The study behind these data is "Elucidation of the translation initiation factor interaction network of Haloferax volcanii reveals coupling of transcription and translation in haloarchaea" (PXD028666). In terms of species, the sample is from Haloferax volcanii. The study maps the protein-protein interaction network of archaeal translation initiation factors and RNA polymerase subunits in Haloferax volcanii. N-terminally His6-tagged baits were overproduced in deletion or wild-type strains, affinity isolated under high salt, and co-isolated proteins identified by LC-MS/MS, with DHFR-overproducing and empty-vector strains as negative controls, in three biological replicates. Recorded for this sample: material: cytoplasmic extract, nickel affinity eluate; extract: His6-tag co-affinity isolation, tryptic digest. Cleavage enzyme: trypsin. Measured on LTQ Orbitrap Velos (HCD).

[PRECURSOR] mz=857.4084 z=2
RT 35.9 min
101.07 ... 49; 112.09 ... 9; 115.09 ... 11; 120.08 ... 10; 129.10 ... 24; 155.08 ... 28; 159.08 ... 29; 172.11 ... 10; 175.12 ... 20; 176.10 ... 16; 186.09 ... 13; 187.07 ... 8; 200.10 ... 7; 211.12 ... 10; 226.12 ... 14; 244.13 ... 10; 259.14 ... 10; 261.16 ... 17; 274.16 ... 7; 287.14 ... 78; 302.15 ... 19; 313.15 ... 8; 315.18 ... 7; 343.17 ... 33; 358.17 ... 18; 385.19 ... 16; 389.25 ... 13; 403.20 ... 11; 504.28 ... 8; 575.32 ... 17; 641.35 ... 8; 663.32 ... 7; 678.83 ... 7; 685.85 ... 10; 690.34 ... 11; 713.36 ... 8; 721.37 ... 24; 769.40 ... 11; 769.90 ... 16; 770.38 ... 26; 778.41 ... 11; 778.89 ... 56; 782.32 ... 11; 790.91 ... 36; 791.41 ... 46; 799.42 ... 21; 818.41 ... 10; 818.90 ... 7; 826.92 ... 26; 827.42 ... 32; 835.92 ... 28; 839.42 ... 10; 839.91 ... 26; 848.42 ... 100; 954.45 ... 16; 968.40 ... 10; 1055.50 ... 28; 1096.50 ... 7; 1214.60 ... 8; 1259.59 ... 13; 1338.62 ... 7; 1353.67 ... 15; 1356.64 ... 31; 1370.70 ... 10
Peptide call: TGQAPGFTYTDAN(deam)KNK
Match confidence: 0.99
Runners-up: none in contention
Mods: deamidation on N13
Monoisotopic mass: 1712.8006 Da
Mass error: +1.0 ppm
Share of listed intensity explained: 36%
Measured neutral mass: 1712.802 Da
Residues whose order the peaks leave open: T1-G2, G6-F7, Y9-T10, N15-K16
Matched peaks:
| m/z | ion |
|---|---|
| 287.14 | b3 |
| 101.07 | Q immonium |
| 1356.64 | y12 |
| 159.08 | b2 |
| 1055.50 | y9 |
| 129.10 | y1-18 |
| 302.15 | int. PGF |
| 358.17 | b4 |
| 575.32 | y5 |
| 261.16 | y2 |
| 954.45 | y8 |
| 226.12 | int. APG |
| 389.25 | y3 |
| 1259.59 | y11 |
| 690.34 | y6 |
| 403.20 | int. PGFT |
| 244.13 | y2-17 |
| 259.14 | a3 |
| 120.08 | F immonium |
| 504.28 | y4 |
| 1338.62 | y12-18 |
| 678.83 | y12^2 |